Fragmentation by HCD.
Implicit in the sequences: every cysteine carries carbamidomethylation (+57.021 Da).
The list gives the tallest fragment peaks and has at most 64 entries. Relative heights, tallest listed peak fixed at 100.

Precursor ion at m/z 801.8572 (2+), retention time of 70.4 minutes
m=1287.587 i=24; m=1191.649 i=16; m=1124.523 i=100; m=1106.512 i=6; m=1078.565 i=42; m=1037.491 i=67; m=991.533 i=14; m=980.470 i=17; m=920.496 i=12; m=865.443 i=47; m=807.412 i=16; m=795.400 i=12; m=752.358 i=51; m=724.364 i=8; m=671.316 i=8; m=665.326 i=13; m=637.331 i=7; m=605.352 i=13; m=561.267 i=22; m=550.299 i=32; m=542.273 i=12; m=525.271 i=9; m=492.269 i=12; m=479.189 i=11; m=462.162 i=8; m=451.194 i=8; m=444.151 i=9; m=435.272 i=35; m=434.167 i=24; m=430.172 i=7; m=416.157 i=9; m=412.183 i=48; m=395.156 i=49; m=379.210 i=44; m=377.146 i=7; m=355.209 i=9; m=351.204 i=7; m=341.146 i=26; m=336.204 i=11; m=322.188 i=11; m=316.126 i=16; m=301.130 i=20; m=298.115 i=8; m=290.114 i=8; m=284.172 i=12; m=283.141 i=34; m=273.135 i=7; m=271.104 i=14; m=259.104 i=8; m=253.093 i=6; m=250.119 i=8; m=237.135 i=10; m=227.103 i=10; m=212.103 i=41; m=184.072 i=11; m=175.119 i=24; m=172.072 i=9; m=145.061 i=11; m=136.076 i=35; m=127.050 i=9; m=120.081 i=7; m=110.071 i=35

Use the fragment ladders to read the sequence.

A neutral mass of 1601.700 Da follows from the precursor at m/z 801.8572 with charge 2+.

y series, C-terminal residue first, counted from water plus a proton (19.018):
y1 175.119: +156.101 = R
y2 322.188: +147.069 = F
y3 435.272: +113.084 = L/I
y4 550.299: +115.027 = D
y5 665.326: +115.027 = D
y6 752.358: +87.032 = S
y7 865.443: +113.085 = L/I
y8 980.470: +115.027 = D
y9 1037.491: +57.021 = G
y10 1124.523: +87.032 = S
y11 1287.587: +163.064 = Y
The gap from the last y ion to the whole peptide (MH+) is 315.12, which corresponds to tentatively E + W, order unknown

b series | from N-terminus | start H+ (1.007):
b2 145.061: +144.054 = tentatively G + S, order unknown
b4 316.126: +171.065 = tentatively G + N, order unknown
b5 479.189: +163.063 = Y

From these steps alone: <144.054><171.065>YSGDLSDDLFR. Mass does not tell L from I, so L stands for either.

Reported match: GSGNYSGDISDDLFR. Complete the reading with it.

Gap 144.054 -> GS (144.053)
Gap 171.065 -> GN (171.064)
Peptide mass: 1601.696 Da (calculated).

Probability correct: 99%
Explained peaks: {"F immonium": 120.081, "b2-H2O": 127.050, "Y immonium": 136.076, "b2": 145.061, "int(GN)": 172.072, "y1": 175.119, "b3-H2O": 184.072, "int(SGN)": 259.104, "b4-H2O": 298.115, "b4": 316.126, "y2": 322.188, "y3": 435.272, "a5": 451.194, "b5-NH3": 462.162, "b5": 479.189, "y4": 550.299, "y5": 665.326, "y6": 752.358, "y7": 865.443, "y8": 980.470, "y9": 1037.491, "y10-H2O": 1106.512, "y10": 1124.523, "y11": 1287.587}